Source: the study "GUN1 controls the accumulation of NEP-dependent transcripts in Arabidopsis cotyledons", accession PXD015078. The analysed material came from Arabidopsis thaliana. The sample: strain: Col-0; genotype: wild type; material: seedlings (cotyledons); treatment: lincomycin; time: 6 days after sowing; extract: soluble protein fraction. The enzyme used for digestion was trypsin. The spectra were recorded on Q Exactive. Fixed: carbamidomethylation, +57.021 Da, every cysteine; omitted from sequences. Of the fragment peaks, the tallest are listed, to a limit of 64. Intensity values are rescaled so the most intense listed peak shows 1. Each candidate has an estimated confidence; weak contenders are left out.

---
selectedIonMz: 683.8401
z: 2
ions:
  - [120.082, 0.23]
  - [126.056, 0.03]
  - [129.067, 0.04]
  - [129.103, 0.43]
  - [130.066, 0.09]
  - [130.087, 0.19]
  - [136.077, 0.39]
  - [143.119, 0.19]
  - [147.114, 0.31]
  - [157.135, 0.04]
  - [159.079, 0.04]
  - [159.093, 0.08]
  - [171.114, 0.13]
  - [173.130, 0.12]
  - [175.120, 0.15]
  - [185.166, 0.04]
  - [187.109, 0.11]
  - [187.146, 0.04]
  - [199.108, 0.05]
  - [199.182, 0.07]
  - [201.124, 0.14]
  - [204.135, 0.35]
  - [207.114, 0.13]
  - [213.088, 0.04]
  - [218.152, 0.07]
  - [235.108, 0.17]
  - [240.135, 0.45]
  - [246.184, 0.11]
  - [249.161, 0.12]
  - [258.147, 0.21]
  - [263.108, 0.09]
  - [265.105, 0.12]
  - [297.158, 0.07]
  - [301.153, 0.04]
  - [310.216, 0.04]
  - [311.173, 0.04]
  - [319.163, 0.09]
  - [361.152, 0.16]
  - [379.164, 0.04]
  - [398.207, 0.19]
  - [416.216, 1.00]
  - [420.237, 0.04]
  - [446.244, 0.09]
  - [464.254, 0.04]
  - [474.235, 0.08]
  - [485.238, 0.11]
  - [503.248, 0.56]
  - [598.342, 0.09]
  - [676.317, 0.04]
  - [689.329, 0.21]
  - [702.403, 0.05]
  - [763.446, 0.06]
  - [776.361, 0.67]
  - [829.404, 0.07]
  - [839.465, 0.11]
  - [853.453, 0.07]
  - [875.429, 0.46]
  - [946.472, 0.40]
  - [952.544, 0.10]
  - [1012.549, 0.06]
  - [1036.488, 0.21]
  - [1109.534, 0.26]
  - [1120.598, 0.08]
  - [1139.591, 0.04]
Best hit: GSIYAVSWSPDGK
Confidence in the match: near certain
Modified residues: none
Formula: C62H91N15O20
Theoretical neutral mass: 1365.6565 Da
Mass error: +6.7 ppm
Intensity explained: 74%
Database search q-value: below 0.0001
Observed mass: 1365.666 Da
Order taken from the database: G1-I3
Assignments: 129.103 = y1-H2O, 130.087 = y1-NH3, 136.077 = Y immonium, 143.119 = internal AV-CO, 147.114 = y1, 159.093 = W immonium, 171.114 = internal AV, 173.130 = internal SI-CO, 187.109 = y2-NH3, 201.124 = internal SI, 204.135 = y2, 207.114 = internal YA-CO, 213.088 = internal PD, 235.108 = internal YA, 240.135 = b3-H2O, 258.147 = b3, 301.153 = y3-H2O, 319.163 = y3, 361.152 = internal SWS, 398.207 = y4-H2O, 416.216 = y4, 474.235 = b5-H2O, 485.238 = y5-H2O, 503.248 = y5, 689.329 = y6, 776.361 = y7, 875.429 = y8, 946.472 = y9, 1109.534 = y10